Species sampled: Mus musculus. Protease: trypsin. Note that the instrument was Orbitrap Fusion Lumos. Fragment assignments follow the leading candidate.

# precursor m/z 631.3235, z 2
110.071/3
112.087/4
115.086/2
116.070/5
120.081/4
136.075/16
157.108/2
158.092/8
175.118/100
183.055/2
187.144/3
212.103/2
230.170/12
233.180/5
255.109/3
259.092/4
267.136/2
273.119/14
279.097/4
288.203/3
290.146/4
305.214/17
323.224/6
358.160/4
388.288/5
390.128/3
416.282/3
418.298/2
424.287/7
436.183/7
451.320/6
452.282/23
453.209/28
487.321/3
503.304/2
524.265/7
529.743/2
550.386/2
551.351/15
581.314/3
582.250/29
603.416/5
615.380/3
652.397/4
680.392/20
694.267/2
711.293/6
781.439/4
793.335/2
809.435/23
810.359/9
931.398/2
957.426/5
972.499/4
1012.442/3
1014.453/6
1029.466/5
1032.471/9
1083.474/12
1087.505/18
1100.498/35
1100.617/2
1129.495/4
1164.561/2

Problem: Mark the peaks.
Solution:
m/z 175.12: y1 +R
m/z 290.15: y2 +D
m/z 453.21: y3 +Y
m/z 582.25: y4 +E
m/z 711.29: y5 +E
m/z 810.36: y6 +V
m/z 452.28: b1 +(tmtpro)-F
m/z 551.35: b2 +V
m/z 680.39: b3 +E
m/z 809.44: b4 +E
m/z 972.50: b5 +Y
m/z 157.11: y1-H2O
m/z 158.09: y1-NH3
m/z 273.12: y2-NH3
m/z 436.18: y3-NH3
m/z 694.27: y5-NH3
m/z 793.34: y6-NH3
m/z 424.29: a1
m/z 652.40: a3
m/z 781.44: a4
m/z 259.09: int(EE)
m/z 279.10: int(YD)
m/z 358.16: int(VEE)
m/z 112.09: immonium R-NH3
m/z 120.08: immonium F
m/z 136.08: immonium Y
m/z 305.21: intact tag

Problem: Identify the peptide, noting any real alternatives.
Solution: (tmtpro)-FVEEYDR
Probability: 0.99

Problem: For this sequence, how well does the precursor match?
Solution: Compared with the calculated m/z (631.3228), the error amounts to +1.1 ppm.

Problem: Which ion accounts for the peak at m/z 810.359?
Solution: m/z 810.359 is due to y6, that is, the last 6 residues (VEEYDR), charge 1+.

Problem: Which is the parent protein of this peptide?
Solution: Angiotensin-converting enzyme (Ace, P09470), residues 657 to 663 (shared; other genes: 1).

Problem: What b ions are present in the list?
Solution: b1, b2, b3, b4 and b5.